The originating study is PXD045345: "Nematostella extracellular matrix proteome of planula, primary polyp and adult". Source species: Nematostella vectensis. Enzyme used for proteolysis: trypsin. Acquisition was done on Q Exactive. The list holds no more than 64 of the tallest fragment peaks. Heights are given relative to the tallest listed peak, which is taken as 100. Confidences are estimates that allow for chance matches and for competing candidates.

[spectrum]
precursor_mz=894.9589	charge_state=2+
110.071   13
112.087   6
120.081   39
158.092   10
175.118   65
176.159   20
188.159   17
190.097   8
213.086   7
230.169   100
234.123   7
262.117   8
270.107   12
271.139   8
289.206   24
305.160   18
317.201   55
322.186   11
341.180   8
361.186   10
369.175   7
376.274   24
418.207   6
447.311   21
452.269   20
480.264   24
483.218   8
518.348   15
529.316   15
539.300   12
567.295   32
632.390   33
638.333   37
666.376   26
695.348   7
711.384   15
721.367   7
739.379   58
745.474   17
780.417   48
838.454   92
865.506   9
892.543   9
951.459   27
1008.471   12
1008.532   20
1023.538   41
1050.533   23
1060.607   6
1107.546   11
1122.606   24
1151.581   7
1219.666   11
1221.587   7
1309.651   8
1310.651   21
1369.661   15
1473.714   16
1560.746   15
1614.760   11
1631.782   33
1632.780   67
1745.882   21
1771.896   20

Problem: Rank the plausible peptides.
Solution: (tmt)-SYSATPDGVNFVFR
Confidence in the match: confident

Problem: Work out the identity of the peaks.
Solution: y1 +R 175.12 | y2 +F 322.19 | y7 838.45 | y9 +PD 1050.53 | y10 +T 1151.58 | y12 +SA 1309.65 | b1 +(tmt)-S 317.20 | b2 +Y 480.26 | b3 +S 567.30 | b4 +A 638.33 | b5 +T 739.38 | b7 +PD 951.46 | b8 +G 1008.47 | b9 +V 1107.55 | b10 +N 1221.59 | y1-NH3 158.09 | y2-NH3 305.16 | b5-H2O 721.37 | a1 289.21 | a2 452.27 | a3 539.30 | a5 711.38 | int. PD 213.09 | int. NF-CO 234.12 | int. NF 262.12 | int. PDG 270.11 | int. GVN 271.14 | int. VNF 361.19 | int. PDGV 369.18 | int. GVNF 418.21 | int. PDGVN 483.22 | imm(R-NH3) 112.09 | imm(F) 120.08 | intact tag 230.17